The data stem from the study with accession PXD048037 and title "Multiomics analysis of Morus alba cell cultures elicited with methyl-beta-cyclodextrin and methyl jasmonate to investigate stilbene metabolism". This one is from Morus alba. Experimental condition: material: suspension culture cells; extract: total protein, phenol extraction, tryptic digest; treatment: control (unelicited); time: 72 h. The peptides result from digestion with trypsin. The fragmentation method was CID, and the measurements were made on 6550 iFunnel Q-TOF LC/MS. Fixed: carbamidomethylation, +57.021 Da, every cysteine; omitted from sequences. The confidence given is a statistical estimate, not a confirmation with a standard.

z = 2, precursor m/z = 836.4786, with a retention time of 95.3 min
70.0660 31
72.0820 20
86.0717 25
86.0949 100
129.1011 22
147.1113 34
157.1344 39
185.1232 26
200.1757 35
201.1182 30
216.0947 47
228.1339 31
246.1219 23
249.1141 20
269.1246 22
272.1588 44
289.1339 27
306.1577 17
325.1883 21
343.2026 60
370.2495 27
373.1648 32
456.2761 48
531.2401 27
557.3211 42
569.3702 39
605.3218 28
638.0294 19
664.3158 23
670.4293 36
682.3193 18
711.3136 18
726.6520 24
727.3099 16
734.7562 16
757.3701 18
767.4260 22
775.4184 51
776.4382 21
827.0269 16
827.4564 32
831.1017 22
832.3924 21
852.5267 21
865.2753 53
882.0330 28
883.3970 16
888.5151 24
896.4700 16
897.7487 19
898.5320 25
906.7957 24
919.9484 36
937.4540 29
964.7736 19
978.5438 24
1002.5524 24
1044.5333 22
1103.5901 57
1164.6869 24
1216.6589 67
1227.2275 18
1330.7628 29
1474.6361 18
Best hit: SALAILTNLGLIEESK - 0.99
Chemical formula: C74H130N18O25 | Theoretical neutral mass: 1670.9455 Da | Share of listed intensity explained: 34% | Cleavages seen: 9 of 15 | From protein: Methylenetetrahydrofolate reductase (L484_024666, W9R4J3) | Position in protein: 250-265 | Residues whose order the peaks leave open: S1-L3, G10-L11, I12-S15
Peak identities: 147.1113 is y1 | 605.3218 is y5 | 775.4184 is y7 | 888.5151 is y8 | 1002.5524 is y9 | 1103.5901 is y10 | 1216.6589 is y11 | 272.1588 is b3 | 343.2026 is b4 | 456.2761 is b5 | 569.3702 is b6 | 129.1011 is y1-H2O | 325.1883 is b4-H2O | 767.4260 is b8-NH3 | 86.0949 is L/I immonium